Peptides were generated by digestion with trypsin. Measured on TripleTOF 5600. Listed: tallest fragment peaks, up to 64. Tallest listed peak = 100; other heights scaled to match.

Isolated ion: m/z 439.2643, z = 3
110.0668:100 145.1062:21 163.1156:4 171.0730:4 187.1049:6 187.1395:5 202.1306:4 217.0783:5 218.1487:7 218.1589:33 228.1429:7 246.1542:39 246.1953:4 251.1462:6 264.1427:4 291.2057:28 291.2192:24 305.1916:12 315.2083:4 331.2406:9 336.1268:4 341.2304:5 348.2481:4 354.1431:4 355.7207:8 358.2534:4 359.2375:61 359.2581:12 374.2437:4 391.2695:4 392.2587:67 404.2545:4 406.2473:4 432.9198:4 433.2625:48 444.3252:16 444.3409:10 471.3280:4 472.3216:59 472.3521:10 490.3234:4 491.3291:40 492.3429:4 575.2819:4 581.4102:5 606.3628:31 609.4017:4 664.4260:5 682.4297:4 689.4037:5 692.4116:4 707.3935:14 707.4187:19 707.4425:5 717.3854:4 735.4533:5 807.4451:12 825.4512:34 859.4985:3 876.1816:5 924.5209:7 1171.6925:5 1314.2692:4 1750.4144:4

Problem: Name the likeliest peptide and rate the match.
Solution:
1. [iTRAQ4plex]-TLIHTDVTK[iTRAQ4plex] - 99%

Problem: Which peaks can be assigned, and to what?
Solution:
291.2192 y1
392.2587 y2
491.3291 y3
606.3628 y4
707.3935 y5
246.1542 b1
359.2375 b2
472.3216 b3
305.1916 b4²⁺
355.7207 b5²⁺
825.4512 b6
924.5209 b7
374.2437 y2-H2O
689.4037 y5-H2O
341.2304 b2-H2O
692.4116 b5-H2O
807.4451 b6-H2O
218.1589 a1
331.2406 a2
444.3252 a3
433.2625 parent-H2O³⁺
217.0783 int TD
251.1462 int IH

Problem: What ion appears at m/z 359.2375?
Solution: m/z 359.2375 corresponds to b2, i.e. the first 2 residues (TL), charge 1+.